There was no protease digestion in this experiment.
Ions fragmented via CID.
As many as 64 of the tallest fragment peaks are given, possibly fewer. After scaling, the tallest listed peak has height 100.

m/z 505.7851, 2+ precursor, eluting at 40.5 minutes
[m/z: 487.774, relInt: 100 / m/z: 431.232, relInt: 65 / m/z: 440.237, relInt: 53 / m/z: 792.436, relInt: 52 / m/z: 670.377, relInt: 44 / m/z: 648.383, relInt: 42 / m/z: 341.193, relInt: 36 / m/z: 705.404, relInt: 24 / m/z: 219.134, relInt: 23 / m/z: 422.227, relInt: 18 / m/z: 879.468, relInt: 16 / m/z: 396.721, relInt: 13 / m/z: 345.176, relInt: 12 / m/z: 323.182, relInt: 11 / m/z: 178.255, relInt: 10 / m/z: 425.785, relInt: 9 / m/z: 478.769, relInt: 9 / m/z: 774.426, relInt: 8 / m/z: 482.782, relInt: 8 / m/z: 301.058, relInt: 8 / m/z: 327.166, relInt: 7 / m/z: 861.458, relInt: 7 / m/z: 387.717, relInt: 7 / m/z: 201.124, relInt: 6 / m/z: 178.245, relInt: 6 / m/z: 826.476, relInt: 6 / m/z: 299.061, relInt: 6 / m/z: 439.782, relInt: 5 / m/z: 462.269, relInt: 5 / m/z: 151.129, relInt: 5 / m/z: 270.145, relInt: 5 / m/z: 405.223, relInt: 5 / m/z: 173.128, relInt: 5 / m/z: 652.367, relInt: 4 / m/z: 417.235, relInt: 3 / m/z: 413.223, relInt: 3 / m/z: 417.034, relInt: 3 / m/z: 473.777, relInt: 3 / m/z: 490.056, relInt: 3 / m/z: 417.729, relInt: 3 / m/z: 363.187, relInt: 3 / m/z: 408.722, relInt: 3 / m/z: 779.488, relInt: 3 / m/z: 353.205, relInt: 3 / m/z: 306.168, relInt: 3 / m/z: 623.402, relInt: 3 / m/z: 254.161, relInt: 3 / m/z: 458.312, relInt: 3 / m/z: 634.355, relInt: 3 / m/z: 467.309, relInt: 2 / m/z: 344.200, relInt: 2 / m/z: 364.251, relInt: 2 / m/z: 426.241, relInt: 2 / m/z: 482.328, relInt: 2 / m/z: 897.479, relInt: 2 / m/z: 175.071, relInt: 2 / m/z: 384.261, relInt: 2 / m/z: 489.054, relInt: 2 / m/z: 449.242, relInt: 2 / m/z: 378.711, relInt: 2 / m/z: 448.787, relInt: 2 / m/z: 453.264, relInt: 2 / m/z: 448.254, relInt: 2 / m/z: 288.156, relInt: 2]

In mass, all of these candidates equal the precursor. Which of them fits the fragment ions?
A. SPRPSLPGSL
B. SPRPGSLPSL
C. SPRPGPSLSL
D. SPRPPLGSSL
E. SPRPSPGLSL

SPRPPLGSSL, labeled D.

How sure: very high, 99%
Assignments:
m/z 175.071: internal SS
m/z 201.124: y2-H2O+
m/z 219.134: y2+
m/z 254.161: internal PR
m/z 288.156: y3-H2O+
m/z 306.168: y3+
m/z 323.182: b3-H2O+
m/z 341.193: b3+
m/z 344.200: b7-H2O++
m/z 345.176: y4-H2O+
m/z 353.205: b7++
m/z 363.187: y4+
m/z 387.717: b8-H2O++
m/z 396.721: b8++
m/z 431.232: b9-H2O++
m/z 440.237: b9++
m/z 453.264: y9-H2O++
m/z 462.269: y9++
m/z 648.383: b6+
m/z 652.367: y7-H2O+
m/z 670.377: y7+
m/z 705.404: b7+
m/z 774.426: b8-H2O+
m/z 792.436: b8+
m/z 826.476: y8+
m/z 861.458: b9-H2O+
m/z 879.468: b9+